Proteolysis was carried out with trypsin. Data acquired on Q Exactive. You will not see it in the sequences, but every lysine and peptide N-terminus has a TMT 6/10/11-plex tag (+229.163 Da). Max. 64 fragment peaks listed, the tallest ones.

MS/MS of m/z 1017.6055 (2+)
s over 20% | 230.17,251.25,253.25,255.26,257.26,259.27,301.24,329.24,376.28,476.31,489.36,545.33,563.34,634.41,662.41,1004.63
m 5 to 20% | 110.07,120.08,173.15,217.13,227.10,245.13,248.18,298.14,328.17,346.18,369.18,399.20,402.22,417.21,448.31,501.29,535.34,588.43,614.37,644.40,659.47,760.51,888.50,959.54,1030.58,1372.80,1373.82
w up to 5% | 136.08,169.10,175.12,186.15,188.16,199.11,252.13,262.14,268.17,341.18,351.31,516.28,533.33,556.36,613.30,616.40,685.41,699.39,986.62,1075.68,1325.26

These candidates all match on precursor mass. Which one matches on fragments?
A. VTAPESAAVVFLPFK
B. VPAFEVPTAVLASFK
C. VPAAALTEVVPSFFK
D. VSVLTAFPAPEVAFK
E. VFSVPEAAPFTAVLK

Final answer: E, VFSVPEAAPFTAVLK.

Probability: 99%
Interpreted peaks:
376.28 → y1
489.36 → y2
588.43 → y3
659.47 → y4
760.51 → y5
1004.63 → y7
1075.68 → y8
1372.80 → y11
329.24 → b1
476.31 → b2
563.34 → b3
662.41 → b4
888.50 → b6
959.54 → b7
1030.58 → b8
986.62 → y7-H2O
545.33 → b3-H2O
644.40 → b4-H2O
301.24 → a1
448.31 → a2
535.34 → a3
634.41 → a4
169.10 → internal-AP
199.11 → internal-PE-CO
217.13 → internal-PF-CO
227.10 → internal-PE
245.13 → internal-PF
298.14 → internal-PEA
328.17 → internal-PFT-H2O
346.18 → internal-PFT
369.18 → internal-PEAA
417.21 → internal-APFT
516.28 → internal-PFTAV
613.30 → internal-PEAAPF
120.08 → Imm-F
230.17 → whole tag